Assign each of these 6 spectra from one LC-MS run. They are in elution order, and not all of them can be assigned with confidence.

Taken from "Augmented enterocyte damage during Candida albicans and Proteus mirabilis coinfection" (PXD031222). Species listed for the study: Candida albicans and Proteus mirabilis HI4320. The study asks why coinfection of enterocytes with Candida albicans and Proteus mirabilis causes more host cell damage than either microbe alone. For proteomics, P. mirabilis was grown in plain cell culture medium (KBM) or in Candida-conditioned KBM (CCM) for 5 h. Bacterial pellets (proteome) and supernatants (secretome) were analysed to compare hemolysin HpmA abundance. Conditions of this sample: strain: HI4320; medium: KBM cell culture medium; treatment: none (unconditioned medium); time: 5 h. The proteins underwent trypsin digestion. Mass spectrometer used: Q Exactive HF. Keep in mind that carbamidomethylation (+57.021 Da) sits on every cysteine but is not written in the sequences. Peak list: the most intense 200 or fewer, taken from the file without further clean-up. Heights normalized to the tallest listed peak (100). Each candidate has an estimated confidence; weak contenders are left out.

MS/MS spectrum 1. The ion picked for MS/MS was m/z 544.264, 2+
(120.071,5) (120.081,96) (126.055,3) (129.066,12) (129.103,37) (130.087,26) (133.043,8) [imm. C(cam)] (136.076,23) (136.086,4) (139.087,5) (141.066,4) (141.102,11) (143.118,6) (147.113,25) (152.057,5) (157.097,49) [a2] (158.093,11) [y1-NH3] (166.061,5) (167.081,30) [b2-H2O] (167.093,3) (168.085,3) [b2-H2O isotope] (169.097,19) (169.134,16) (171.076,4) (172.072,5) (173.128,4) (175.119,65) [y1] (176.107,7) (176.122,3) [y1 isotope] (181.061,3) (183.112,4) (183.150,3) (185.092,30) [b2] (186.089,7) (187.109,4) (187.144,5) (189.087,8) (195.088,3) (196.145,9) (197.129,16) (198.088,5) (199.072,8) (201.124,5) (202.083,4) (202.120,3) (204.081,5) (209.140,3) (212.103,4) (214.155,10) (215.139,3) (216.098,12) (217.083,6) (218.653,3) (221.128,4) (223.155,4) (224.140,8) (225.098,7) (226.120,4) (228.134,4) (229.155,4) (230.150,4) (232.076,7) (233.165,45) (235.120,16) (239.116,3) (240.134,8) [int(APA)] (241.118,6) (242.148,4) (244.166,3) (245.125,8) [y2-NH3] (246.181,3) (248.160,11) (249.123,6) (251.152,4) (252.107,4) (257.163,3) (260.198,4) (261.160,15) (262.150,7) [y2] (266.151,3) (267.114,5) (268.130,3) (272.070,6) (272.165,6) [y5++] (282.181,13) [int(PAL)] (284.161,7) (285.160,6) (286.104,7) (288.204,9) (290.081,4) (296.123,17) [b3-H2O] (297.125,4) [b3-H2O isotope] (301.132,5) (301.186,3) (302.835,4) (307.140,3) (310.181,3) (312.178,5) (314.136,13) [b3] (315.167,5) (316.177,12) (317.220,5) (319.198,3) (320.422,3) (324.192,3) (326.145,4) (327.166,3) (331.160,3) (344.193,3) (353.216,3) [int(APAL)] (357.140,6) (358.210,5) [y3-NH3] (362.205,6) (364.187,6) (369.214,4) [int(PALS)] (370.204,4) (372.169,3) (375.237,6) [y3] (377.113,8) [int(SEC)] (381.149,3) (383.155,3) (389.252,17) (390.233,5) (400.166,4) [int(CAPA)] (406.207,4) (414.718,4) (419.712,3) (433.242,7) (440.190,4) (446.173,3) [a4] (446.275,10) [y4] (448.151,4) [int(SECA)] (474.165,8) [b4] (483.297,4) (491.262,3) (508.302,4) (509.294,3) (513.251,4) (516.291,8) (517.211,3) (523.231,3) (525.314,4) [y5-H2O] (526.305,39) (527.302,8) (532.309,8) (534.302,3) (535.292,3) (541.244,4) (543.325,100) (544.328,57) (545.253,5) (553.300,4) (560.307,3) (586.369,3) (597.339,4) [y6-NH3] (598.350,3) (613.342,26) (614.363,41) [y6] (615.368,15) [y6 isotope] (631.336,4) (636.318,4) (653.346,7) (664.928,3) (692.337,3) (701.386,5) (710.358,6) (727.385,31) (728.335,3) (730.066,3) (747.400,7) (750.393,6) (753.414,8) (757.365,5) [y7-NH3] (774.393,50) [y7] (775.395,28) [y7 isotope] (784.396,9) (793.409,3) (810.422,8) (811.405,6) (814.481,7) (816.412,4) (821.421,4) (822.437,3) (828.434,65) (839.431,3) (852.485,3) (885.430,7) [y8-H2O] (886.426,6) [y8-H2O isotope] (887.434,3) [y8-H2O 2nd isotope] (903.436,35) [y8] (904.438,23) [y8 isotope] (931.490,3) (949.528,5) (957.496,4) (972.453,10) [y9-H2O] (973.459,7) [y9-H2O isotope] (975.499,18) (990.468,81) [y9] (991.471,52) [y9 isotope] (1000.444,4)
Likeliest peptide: PSECAPALSR
Confidence: 99%
Monoisotopic mass: 1086.5128 Da; Protein match: Conjugal transfer protein (PMIP19, B1VJ58); Taxon: Proteus mirabilis; Residues the ladder does not order: none

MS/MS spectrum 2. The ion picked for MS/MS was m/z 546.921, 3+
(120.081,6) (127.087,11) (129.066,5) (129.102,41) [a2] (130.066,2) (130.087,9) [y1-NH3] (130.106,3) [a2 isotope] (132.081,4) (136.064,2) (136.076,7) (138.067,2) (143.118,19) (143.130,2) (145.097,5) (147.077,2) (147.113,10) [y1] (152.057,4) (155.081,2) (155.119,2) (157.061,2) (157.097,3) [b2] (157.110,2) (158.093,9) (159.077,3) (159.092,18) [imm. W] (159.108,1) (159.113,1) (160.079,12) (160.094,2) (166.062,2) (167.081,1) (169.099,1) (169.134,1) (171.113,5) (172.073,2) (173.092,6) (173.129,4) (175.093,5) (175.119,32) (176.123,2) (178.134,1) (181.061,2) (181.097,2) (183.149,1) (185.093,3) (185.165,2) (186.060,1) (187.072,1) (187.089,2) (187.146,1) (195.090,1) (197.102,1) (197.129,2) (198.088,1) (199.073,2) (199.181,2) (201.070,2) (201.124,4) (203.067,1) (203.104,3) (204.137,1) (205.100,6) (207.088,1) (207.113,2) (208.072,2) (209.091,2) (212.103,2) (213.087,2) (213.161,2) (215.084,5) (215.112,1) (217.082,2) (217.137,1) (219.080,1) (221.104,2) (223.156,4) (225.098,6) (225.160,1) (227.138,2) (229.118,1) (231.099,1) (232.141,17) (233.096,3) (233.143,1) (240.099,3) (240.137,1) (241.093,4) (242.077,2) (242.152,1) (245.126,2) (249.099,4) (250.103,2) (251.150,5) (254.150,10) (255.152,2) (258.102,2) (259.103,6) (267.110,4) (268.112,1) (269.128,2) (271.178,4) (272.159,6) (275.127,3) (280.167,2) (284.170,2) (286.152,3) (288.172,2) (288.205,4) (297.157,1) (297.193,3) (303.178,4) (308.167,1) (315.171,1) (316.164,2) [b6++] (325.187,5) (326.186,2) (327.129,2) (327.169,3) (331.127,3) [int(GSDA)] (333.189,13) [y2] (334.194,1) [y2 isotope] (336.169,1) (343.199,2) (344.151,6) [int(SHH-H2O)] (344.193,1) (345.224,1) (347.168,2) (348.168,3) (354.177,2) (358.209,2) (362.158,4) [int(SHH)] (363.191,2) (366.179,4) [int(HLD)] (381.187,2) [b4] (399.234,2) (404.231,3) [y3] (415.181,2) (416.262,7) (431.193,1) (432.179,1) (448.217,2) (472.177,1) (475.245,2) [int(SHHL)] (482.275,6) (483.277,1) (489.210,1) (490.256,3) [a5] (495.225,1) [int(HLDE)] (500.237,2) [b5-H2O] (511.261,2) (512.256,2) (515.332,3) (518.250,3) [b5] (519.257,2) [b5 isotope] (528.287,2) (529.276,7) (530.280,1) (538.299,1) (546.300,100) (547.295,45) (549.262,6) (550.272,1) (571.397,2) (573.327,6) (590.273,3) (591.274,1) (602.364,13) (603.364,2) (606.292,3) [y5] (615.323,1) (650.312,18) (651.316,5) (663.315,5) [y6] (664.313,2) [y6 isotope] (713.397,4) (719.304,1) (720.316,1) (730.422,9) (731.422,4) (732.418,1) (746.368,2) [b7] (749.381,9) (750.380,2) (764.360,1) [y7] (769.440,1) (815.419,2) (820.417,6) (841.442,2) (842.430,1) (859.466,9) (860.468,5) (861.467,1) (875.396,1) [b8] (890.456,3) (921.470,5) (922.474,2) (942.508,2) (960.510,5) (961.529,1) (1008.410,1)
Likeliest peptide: GVSHHLDETGSDAWK
Confidence: 95%
Monoisotopic mass: 1637.7434 Da; Protein match: Delta-aminolevulinic acid dehydratase (hemB, B4EX90); Taxon: Proteus mirabilis; Residues the ladder does not order: G1-V2, S3-H4, S11-D12

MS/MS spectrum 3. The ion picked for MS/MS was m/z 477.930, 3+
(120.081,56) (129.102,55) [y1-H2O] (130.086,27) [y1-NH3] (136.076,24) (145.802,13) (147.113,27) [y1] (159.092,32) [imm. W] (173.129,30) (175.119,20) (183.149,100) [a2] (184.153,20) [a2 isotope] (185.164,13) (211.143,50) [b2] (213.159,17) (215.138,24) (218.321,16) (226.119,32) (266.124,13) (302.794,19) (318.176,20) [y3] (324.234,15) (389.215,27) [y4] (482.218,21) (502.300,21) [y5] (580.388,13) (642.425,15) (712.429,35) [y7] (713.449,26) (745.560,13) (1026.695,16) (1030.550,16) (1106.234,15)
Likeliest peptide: PLADWHPLIAGNK
Confidence: 99%
Monoisotopic mass: 1430.7670 Da; Protein match: UPF0260 protein PMI1174 (PMI1174, B4EVW1); Taxon: Proteus mirabilis; Residues the ladder does not order: P1-L2, A3-H6, P7-L8, G11-N12

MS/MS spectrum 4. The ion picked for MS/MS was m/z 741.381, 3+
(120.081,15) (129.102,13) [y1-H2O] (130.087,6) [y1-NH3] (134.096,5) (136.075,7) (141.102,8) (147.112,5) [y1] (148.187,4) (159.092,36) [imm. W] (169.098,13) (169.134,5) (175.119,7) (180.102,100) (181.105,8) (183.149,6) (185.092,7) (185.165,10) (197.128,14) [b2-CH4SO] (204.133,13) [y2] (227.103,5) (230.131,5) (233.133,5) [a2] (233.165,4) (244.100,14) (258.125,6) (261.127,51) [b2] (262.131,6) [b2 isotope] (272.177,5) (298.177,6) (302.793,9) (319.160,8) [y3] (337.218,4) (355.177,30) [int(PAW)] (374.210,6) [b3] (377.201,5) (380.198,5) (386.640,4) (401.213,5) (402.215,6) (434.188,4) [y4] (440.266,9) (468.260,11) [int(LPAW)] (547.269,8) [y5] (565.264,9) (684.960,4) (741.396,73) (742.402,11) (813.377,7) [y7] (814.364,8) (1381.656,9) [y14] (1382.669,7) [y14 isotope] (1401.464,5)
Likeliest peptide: LM(ox)LPAWLGAGAALQHEIDN(deam)GK
Confidence: 90%
Monoisotopic mass: 2221.1201 Da; Protein match: Phosphoenolpyruvate carboxylase (ppc, B4F183); Taxon: Proteus mirabilis; Residues the ladder does not order: L1-M2, P4-L7, G8-Q14, H15-E16

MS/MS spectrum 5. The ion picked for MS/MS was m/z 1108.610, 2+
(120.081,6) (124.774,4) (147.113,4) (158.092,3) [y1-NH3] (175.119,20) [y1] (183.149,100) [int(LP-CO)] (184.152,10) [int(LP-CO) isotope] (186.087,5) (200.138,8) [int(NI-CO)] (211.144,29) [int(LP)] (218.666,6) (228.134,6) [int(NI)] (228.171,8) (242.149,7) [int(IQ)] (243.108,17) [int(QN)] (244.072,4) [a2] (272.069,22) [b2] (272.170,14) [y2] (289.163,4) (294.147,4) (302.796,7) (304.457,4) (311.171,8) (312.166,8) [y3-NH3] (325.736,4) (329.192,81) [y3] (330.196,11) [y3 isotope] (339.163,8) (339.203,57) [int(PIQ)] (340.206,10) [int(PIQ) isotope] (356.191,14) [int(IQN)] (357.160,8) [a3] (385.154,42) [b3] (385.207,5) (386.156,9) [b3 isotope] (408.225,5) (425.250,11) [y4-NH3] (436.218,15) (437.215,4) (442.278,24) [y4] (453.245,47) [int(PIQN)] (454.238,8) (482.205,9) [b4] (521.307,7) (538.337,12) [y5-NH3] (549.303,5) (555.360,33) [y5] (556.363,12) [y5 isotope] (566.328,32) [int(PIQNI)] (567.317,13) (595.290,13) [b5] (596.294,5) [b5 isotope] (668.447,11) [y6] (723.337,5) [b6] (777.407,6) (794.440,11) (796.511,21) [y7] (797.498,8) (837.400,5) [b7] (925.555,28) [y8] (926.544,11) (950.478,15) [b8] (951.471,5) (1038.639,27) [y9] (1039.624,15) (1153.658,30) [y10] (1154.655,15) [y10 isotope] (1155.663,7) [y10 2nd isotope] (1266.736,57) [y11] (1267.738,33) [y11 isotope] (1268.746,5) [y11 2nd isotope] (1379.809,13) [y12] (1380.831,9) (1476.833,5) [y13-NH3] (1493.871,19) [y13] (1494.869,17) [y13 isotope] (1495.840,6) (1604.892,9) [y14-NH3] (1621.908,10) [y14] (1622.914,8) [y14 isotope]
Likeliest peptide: CQ(-nh3)LPIQNILDIEQILIGPR
Confidence: 75%

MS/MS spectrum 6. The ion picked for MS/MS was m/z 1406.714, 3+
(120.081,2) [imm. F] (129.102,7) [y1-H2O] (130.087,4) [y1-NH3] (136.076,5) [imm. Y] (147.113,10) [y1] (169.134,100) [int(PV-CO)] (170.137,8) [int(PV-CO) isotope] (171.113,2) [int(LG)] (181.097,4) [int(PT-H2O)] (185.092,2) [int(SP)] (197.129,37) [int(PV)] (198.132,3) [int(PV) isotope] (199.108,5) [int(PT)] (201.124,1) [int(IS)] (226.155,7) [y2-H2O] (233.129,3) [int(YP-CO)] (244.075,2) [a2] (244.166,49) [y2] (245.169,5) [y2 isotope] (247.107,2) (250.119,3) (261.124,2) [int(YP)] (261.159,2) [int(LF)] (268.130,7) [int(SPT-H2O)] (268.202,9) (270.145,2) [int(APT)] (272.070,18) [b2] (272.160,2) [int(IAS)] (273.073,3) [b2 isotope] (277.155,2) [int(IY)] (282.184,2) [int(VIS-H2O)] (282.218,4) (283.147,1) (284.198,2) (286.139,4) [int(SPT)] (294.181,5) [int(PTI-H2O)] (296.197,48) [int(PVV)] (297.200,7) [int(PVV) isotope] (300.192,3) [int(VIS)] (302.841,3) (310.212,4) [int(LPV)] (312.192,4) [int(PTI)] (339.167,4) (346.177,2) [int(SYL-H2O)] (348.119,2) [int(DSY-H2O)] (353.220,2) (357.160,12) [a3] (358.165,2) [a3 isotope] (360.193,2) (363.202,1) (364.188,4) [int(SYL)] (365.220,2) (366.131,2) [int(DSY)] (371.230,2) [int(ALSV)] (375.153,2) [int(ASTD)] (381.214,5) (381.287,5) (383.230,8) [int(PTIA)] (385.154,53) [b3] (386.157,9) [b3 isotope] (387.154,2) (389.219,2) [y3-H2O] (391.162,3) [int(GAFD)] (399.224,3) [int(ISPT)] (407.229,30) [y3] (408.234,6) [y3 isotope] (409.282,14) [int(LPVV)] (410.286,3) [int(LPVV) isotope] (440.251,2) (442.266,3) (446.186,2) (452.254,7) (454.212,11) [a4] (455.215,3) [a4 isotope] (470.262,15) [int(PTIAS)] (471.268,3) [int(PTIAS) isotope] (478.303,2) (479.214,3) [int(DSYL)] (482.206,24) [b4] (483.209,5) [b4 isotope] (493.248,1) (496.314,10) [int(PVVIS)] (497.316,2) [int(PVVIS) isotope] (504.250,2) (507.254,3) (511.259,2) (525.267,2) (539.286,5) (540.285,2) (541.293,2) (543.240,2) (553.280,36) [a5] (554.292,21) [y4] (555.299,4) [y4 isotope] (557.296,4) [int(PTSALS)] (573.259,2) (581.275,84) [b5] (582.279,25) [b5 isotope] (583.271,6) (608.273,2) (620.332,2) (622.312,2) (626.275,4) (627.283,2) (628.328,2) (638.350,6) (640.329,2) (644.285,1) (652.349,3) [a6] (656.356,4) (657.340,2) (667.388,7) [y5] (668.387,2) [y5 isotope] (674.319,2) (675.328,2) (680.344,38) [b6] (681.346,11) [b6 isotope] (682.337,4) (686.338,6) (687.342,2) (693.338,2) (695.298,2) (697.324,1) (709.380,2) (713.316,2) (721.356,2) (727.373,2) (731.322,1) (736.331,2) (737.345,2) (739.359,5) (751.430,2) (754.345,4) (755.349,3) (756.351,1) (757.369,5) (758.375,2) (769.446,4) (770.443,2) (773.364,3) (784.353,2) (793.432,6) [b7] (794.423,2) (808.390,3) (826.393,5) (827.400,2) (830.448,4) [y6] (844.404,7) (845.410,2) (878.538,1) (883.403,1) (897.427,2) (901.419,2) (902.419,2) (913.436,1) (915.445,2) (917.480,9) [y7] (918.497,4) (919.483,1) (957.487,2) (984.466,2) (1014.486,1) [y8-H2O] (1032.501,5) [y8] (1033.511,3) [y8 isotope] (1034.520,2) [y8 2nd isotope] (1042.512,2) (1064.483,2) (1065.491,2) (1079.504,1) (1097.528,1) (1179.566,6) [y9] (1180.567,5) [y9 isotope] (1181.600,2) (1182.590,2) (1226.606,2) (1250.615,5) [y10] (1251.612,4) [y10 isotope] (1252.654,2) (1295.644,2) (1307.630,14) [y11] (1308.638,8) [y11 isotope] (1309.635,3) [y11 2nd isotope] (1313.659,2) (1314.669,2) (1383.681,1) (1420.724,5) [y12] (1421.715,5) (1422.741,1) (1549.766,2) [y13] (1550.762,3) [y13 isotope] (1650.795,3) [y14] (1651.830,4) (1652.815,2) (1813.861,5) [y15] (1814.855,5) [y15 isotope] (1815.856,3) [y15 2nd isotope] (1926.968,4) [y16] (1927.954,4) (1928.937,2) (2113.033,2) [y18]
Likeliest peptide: CQ(-nh3)LPVVISPTIASTDAPTSALSVIYTELGAFDSYLFYPK
Confidence: 75%